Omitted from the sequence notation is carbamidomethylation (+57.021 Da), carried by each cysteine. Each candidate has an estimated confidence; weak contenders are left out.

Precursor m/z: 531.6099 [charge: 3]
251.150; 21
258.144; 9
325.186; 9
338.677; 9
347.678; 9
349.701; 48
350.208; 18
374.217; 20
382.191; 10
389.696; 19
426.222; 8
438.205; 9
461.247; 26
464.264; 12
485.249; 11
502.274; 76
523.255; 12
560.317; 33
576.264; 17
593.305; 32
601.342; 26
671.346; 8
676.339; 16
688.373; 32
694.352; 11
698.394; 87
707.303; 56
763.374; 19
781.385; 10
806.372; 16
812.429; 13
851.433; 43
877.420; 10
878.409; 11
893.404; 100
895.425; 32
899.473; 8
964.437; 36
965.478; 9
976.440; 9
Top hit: HLVNETSNPVQAQR, near certain
Mods: none
Molecular formula: C66H109N23O23
Error: +0.8 ppm
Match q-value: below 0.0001
Protein match: Methyltransferase type 12 domain-containing protein (MXAN_2245, Q1DA57)
Order not fixed by the main ion series: H1-L2, V3-N4, A12-R14
Fragment annotation: y3+ +AQR 374.22, y4+ +Q 502.27, y5+ +V 601.34, y6+ +P 698.39, y6++ 349.70, y7+ +N 812.43, y8+ +S 899.47, b2+ +HL 251.15, b4+ +VN 464.26, b5+ +E 593.31, b6+ +T 694.35, b6++ 347.68, b7+ +S 781.39, b8+ +N 895.43, y4-NH3+ 485.25, b6-H2O+ 676.34, b6-H2O++ 338.68, b7-H2O+ 763.37, b7-H2O++ 382.19, b8-H2O+ 877.42, b8-NH3+ 878.41, int PVQ 325.19
Apparently also in the isolation window: VASVMNAEDK (2+, m/z 532.26): b3+ 258.14, y5+ 576.26, y6+ 707.30, y7+ 806.37, y8+ 893.40, y9+ 964.44

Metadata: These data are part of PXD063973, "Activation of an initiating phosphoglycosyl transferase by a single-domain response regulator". Source species: Myxococcus xanthus DK 1622. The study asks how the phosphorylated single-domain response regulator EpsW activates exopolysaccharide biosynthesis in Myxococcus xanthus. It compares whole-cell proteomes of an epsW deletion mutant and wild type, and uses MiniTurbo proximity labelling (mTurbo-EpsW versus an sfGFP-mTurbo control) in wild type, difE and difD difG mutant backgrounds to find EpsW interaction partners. Conditions of this sample: strain: DK1622 background; material: cells. Protease: trypsin. Fragmentation by HCD; spectra measured on Orbitrap Exploris 480.